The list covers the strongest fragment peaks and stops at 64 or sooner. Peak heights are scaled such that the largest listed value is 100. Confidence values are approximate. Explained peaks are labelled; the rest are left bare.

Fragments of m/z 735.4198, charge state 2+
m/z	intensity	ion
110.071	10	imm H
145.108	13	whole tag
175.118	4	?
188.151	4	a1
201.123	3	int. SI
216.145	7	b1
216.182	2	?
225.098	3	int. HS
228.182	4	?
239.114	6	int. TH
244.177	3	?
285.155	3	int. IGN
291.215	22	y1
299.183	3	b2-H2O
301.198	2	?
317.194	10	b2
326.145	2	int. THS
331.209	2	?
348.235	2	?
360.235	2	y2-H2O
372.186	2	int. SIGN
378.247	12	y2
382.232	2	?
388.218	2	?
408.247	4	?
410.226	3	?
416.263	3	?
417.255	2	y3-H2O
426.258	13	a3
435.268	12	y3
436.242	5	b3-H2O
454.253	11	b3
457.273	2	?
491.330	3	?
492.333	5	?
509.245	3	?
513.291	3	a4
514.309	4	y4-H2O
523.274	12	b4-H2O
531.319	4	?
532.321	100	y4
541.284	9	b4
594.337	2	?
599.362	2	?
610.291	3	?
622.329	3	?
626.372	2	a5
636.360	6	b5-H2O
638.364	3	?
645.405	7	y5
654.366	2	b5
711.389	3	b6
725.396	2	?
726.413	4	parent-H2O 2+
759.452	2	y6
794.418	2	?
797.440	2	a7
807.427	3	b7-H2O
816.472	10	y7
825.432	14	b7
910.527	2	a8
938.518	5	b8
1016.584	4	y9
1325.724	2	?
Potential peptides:
* [iTRAQ4plex]-ATHSIGNIPGSK[iTRAQ4plex] (0.99)
Modifications: an iTRAQ 4-plex tag on the N-terminus and an iTRAQ 4-plex tag on K12
Elemental formula: C58[13C]6H108N18[15N]2O19
Theoretical neutral mass: 1468.8242 Da
Precursor mass error: +0.6 ppm
Cleavages seen: 11 of 11
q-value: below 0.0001
From protein: Fibrous sheath CABYR-binding protein (Fscb, A1EGX6)
Position in protein: 54-65
Species: Mus musculus
Stretches of unproven order: none

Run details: Sample source (organism): Mus musculus. Experimental condition: material: sperm; itraq mix: Cmtm4 knockout and wild type. Protease used: trypsin. Data were collected on Q Exactive.